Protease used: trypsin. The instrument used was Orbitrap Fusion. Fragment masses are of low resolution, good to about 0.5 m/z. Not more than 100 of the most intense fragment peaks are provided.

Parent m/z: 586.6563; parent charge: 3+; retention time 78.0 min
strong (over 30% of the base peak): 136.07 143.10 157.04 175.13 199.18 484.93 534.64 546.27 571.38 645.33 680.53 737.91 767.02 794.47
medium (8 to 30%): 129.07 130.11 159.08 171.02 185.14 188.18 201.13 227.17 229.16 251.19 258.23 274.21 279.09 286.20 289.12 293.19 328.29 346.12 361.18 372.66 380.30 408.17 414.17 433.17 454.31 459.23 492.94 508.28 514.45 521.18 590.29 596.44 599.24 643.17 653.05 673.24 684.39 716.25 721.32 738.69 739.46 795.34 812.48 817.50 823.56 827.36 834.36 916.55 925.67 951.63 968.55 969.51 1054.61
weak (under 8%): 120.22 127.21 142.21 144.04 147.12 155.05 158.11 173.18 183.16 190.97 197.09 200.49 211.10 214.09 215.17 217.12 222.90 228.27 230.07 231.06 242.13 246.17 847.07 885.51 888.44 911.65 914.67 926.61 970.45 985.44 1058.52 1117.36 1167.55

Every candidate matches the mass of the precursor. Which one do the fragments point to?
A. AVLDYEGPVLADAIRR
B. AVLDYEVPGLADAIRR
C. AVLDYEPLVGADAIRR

B fits best. b and y ions matched to peaks: 10 for A, 12 for B and 10 for C.

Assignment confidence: very high, 99%
Marked peaks: y9++ (484.93) | y12++ (680.53) | a2 (143.10) | y14++ (794.47) | y13++ (737.91) | y1-H2O (157.04) | immonium Y (136.07) | y10++ (534.64) | y1 (175.13) | b2 (171.02) | y9 (968.55) | y11++ (599.24) | b6-H2O (673.24) | y6-NH3 (684.39) | y9 M+1 (969.51) | y4++ (258.23)